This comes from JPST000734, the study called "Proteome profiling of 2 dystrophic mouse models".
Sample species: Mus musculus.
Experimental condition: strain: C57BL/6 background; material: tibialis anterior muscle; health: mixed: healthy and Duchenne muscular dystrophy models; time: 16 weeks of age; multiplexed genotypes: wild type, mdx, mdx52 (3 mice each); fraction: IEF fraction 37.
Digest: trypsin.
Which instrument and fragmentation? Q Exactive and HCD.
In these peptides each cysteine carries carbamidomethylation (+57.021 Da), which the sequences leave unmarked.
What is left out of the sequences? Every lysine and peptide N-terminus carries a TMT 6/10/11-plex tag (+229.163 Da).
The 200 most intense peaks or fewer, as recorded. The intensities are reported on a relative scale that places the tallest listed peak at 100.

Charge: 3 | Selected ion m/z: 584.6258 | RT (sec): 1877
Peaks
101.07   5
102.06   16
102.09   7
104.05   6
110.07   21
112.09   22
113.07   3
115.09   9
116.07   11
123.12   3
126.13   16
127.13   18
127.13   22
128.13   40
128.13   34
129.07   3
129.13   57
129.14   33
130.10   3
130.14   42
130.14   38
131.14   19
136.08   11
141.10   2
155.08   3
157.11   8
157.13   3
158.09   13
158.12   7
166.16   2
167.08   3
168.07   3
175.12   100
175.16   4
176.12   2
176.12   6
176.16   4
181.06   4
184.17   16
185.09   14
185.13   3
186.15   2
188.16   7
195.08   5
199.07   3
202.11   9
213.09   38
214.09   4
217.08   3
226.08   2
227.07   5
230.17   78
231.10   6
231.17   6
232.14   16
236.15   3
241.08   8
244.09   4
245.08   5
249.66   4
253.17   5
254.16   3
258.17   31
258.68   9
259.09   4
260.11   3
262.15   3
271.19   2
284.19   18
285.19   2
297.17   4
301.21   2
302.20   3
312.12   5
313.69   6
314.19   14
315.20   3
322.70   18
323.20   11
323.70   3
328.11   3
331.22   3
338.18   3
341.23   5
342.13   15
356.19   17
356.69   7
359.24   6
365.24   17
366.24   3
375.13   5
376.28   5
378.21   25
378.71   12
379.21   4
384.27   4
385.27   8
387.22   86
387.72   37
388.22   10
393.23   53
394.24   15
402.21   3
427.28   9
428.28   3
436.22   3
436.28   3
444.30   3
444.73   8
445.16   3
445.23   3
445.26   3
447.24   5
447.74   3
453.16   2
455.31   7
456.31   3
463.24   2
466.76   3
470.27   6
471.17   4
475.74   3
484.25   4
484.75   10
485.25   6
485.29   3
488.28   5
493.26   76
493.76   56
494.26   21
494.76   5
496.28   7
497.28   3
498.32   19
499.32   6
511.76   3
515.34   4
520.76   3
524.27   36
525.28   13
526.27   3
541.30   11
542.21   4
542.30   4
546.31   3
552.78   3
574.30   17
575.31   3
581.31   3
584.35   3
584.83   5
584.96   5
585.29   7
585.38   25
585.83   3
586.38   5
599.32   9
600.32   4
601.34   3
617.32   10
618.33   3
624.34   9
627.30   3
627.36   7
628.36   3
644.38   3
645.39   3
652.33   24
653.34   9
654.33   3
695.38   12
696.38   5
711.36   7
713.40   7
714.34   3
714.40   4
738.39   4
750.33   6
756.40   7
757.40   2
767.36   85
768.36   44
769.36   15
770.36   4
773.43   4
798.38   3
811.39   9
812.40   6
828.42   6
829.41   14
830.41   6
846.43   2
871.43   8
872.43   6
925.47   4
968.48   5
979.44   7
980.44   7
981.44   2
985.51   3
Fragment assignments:
175.12,y1
331.22,y2
444.30,y3
515.34,y4
258.17,y4^2
644.38,y5
322.70,y5^2
773.43,y6
387.22,y6^2
444.73,y7^2
985.51,y8
493.26,y8^2
393.23,b1
524.27,b2
652.33,b3
767.36,b4
979.44,b6
157.11,y1-18
158.09,y1-17
314.19,y2-17
427.28,y3-17
498.32,y4-17
249.66,y4-17^2
627.36,y5-17
313.69,y5-18^2
756.40,y6-17
378.21,y6-18^2
871.43,y7-17
436.22,y7-17^2
968.48,y8-17
484.25,y8-18^2
484.75,y8-17^2
750.33,b4-17
365.24,a1
496.28,a2
624.34,a3
157.13,internal AL-28
185.09,internal DP-28
185.13,internal AL
213.09,internal DP
217.08,internal DE-28
227.07,internal DE-18
231.10,internal EE-28
241.08,internal EE-18
244.09,internal QD
245.08,internal DE
259.09,internal EE
260.11,internal MQ
328.11,internal DPD
341.23,internal ALR
342.13,internal PDE
375.13,internal MQD
445.16,internal DEEA
470.27,internal EALR
471.17,internal PDEE
542.21,internal PDEEA
101.07,imm. Q
102.06,imm. E
104.05,imm. M
112.09,imm. R-17
136.08,imm. Y
230.17,tag ion
126.13,reporter ion
127.13,reporter ion
127.13,reporter ion
128.13,reporter ion
128.13,reporter ion
129.13,reporter ion
129.14,reporter ion
130.14,reporter ion
130.14,reporter ion
131.14,reporter ion
176.12,y1 13C
214.09,internal DP 13C
231.17,tag ion 13C
258.68,y4^2 13C
315.20,y2-17 13C
323.20,y5^2 13C
323.70,y5^2 13C2
366.24,a1 13C
378.71,y6-18^2 13C
387.72,y6^2 13C
388.22,y6^2 13C2
394.24,b1 13C
428.28,y3-17 13C
445.23,y7^2 13C
485.25,y8-17^2 13C
493.76,y8^2 13C
494.26,y8^2 13C2
494.76,y8^2 13C3
497.28,a2 13C
499.32,y4-17 13C
525.28,b2 13C
628.36,y5-17 13C
645.39,y5 13C
653.34,b3 13C
757.40,y6-17 13C
768.36,b4 13C
769.36,b4 13C2
770.36,b4 13C3
872.43,y7-17 13C
980.44,b6 13C
981.44,b6 13C2
Proposed peptide: YMQDPDEEALRR - confident
Formula: C71[13C]4H119N20[15N]O25S
Calculated monoisotopic mass: 1750.8511 Da
Precursor mass error: +2.5 ppm
From protein: LIM domain-binding protein 3 (Ldb3, Q9JKS4)
Residues: 283-294
Observed mass: 1750.856 Da
Order not shown by the fragments: none